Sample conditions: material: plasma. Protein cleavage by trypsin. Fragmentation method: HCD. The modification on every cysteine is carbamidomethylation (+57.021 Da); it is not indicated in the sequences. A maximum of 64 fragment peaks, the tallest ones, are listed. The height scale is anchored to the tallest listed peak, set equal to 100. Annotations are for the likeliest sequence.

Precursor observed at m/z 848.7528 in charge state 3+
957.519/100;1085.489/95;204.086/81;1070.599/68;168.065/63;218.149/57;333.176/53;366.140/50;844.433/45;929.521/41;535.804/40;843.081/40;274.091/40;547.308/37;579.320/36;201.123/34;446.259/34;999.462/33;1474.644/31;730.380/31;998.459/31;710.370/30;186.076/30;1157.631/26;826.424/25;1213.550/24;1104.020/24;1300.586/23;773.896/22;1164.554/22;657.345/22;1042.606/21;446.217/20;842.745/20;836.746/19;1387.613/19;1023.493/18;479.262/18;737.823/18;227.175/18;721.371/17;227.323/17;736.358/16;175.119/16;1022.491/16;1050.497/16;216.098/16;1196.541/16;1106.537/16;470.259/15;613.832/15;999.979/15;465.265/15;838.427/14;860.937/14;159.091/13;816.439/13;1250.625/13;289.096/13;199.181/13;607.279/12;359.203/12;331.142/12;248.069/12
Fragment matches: 218.149 (y2 +AK) | 333.176 (y3 +D) | 446.259 (y4 +L) | 547.308 (y5 +T) | 710.370 (y6 +Y) | 838.427 (y7 +Q) | 998.459 (y8 +C) | 1085.489 (y9 +S) | 1213.550 (y10 +Q) | 607.279 (y10^2) | 1300.586 (y11 +S) | 1387.613 (y12 +S) | 1474.644 (y13 +S) | 737.823 (y13^2) | 446.217 (b4) | 844.433 (b8) | 957.519 (b9 +L) | 479.262 (b9^2) | 1070.599 (b10 +I) | 535.804 (b10^2) | 1157.631 (b11 +S) | 579.320 (b11^2) | 730.380 (b14^2 +SSQ) | 773.896 (b15^2 +S) | 1106.537 (b20^2) | 201.123 (y2-17) | 826.424 (b8-18) | 470.259 (b9-18^2) | 613.832 (b12-18^2) | 657.345 (b13-18^2) | 721.371 (b14-18^2) | 816.439 (a8) | 929.521 (a9) | 1042.606 (a10) | 842.745 (precursor-18^3) | 843.081 (precursor-17^3) | 199.181 (internal-LI-28) | 216.098 (internal-SQ) | 227.175 (internal-LI) | 248.069 (internal-SC) | 289.096 (internal-CQ) | 999.462 (y8 13C)
Best hit: GMTRPLSTLISSSQSCQYTLDAK, confident, 99%
Elemental formula: C106H178N30O38S2; Monoisotopic mass: 2543.2360 Da; Backbone bonds with an ion: 15 of 22; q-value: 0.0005; Measured neutral mass: 2543.237 Da